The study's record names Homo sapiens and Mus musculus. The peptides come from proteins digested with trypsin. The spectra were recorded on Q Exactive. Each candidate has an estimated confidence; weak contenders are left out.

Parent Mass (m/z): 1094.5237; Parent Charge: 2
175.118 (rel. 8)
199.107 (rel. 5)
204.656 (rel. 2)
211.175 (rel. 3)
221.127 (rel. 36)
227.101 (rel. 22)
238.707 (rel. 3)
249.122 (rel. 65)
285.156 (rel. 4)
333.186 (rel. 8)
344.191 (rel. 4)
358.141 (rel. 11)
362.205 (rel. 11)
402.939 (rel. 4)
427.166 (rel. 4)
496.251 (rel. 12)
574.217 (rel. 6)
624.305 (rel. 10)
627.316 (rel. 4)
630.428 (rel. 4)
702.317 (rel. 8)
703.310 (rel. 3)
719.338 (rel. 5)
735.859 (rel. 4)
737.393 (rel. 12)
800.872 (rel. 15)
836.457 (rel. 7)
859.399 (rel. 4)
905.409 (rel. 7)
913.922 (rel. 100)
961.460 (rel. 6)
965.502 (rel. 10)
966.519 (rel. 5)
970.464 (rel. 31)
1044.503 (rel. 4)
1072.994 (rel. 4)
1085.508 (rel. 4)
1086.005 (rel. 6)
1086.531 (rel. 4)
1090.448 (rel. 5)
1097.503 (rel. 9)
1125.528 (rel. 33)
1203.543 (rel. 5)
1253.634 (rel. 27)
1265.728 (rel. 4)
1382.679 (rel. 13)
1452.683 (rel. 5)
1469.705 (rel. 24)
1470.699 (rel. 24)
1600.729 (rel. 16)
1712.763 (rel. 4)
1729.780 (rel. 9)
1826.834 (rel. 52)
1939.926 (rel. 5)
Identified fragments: 175.118 y1 +R, 333.186 y3 +SA, 496.251 y4 +Y, 624.305 y5 +Q, 737.393 y6 +L, 836.457 y7 +V, 965.502 y8 +E, 1125.528 y9 +C(cam), 1253.634 y10 +K, 627.316 y10^2+, 1382.679 y11 +E, 1469.705 y12 +S, 1600.729 y13 +M, 800.872 y13^2+, 1729.780 y14 +E, 1826.834 y15 +P, 913.922 y15^2+, 1939.926 y16 +L, 970.464 y16^2+, 249.122 b2 +TF, 362.205 b3 +L, 719.338 b6 +PEM, 1452.683 y12-17, 1712.763 y14-17, 905.409 y15-17^2+, 961.460 y16-18^2+, 344.191 b3-18, 221.127 a2, 1085.508 precursor-18^2+, 1086.005 precursor-17^2+, 199.107 internal-PE-28, 227.101 internal-PE, 358.141 internal-PEM, 574.217 internal-PEMSE, 1470.699 y12 M+1
Ranking:
1. TFLPEMSEKC(cam)EVLQYSAR | 99%
Modifications: carbamidomethylation on C10 | Chemical formula: C95H150N24O31S2 | Monoisotopic mass: 2187.0340 Da | Precursor error: -0.5 ppm | Share of listed intensity explained: 88% | Cleavages seen: 15 of 17 | Protein: NADH dehydrogenase [ubiquinone] 1 alpha subcomplex subunit 10, mitochondrial (NDUFA10, O95299) | Protein positions: 244-261 | Organism: Homo sapiens | Precursor neutral mass: 2187.033 Da | Residues the ladder does not order: T1-F2, S16-A17